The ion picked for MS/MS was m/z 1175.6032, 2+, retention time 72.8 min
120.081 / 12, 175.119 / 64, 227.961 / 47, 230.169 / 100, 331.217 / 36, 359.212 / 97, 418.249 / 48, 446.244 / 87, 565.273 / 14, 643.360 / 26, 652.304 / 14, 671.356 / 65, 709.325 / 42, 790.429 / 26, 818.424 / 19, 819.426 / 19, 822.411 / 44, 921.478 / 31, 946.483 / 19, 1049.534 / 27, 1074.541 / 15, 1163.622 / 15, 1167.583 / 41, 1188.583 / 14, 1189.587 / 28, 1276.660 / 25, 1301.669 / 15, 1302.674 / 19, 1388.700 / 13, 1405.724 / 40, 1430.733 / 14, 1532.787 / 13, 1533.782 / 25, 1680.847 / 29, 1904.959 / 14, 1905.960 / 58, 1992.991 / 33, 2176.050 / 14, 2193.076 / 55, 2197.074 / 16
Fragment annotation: [(175.119, "y1"), (565.273, "y4"), (652.304, "y5"), (709.325, "y6"), (822.411, "y7"), (921.478, "y8"), (1049.534, "y9"), (1276.660, "y11"), (1532.787, "y13"), (1904.959, "y16"), (359.212, "b1"), (446.244, "b2"), (671.356, "b4"), (818.424, "b5"), (946.483, "b6"), (1074.541, "b7"), (1188.583, "b8"), (1301.669, "b9"), (331.217, "a1"), (418.249, "a2"), (643.360, "a4"), (790.429, "a5"), (120.081, "imm F"), (230.169, "whole tag"), (819.426, "b5 isotope"), (1302.674, "b9 isotope")]
Interpretation: [+229.1629]-ESPQFQQNLQVLGSFNER (prob. 0.99)
PTMs: a TMT 6/10/11-plex tag on the N-terminus | Chemical formula: C100[13C]4H161N28[15N]O33 | Monoisotopic mass: 2349.1916 Da | Error: +0.1 ppm | Cleavages seen: 14 of 17 | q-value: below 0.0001 | Taxon: Drosophila melanogaster

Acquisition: Sample from Drosophila melanogaster. The sample: material: embryos; time: 18-24 h after egg laying; extract: anti-HA immunoprecipitation; mixed conditions: BRWD3-HA IP and Oregon-R control IP, 3 replicates each. Proteolytic enzyme: trypsin. Setup: Orbitrap Fusion, HCD.